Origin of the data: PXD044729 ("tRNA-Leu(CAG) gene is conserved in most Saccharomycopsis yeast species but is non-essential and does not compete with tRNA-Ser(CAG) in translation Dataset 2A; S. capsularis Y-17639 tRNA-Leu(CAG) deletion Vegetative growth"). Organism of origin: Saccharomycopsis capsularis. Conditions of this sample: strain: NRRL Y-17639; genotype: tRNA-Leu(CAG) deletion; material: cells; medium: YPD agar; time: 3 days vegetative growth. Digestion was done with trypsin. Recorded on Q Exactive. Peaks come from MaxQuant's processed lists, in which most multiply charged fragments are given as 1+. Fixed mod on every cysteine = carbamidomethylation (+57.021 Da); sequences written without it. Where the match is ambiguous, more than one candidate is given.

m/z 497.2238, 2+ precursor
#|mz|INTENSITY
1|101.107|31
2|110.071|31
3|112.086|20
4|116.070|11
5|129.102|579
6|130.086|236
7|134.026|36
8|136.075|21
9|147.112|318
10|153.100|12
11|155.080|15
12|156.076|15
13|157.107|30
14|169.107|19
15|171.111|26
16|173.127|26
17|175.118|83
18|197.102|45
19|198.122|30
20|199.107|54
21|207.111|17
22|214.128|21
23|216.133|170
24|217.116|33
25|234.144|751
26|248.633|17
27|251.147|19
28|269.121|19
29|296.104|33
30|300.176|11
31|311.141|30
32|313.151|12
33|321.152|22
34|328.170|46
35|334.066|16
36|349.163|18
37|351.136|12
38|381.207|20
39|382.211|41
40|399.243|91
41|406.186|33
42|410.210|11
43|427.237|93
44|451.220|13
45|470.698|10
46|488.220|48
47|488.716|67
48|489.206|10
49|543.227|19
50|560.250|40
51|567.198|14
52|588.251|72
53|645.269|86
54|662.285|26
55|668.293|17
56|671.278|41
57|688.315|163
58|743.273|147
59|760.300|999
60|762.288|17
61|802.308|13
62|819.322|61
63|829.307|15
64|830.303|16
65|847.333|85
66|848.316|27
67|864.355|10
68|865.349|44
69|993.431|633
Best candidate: not identified